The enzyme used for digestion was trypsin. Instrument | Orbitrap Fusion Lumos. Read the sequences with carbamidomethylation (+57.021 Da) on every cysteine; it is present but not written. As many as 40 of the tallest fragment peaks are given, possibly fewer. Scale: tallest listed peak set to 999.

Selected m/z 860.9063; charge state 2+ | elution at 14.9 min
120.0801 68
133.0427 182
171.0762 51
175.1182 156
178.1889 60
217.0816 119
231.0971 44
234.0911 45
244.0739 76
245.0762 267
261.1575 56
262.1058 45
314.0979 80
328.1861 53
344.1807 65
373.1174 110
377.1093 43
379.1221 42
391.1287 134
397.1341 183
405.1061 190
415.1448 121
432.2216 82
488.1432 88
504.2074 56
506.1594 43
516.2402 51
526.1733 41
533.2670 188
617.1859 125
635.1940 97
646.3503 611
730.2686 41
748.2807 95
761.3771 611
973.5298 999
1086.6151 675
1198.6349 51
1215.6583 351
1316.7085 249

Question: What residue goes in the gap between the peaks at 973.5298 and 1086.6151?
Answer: That is a gap of 113.0853, so it matches leucine or isoleucine (L/I) (residue mass 113.0841).

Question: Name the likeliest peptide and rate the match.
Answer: DECTELIVDLTQER (0.99)

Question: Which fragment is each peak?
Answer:
  175.12 y1+
  432.22 y3+
  533.27 y4+
  646.35 y5+
  761.38 y6+
  973.53 y8+
  1086.62 y9+
  1215.66 y10+
  1316.71 y11+
  245.08 b2+
  405.11 b3+
  506.16 b4+
  635.19 b5+
  748.28 b6+
  516.24 y4-NH3+
  1198.63 y10-NH3+
  488.14 b4-H2O+
  617.19 b5-H2O+
  730.27 b6-H2O+
  217.08 a2+
  377.11 a3+
  231.10 int(TE)
  328.19 int(IVD)
  344.18 int(TEL)
  373.12 int(ECT-H2O)
  391.13 int(ECT)
  133.04 imm(C(cam))

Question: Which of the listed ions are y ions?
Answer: y1, y3, y4, y5, y6, y8, y9, y10 and y11.

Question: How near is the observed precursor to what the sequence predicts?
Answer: Using the theoretical m/z of 860.9065, one obtains an error of -0.3 ppm.

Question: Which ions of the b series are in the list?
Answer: b2, b3, b4, b5 and b6.

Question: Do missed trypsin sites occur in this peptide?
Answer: Count: 0.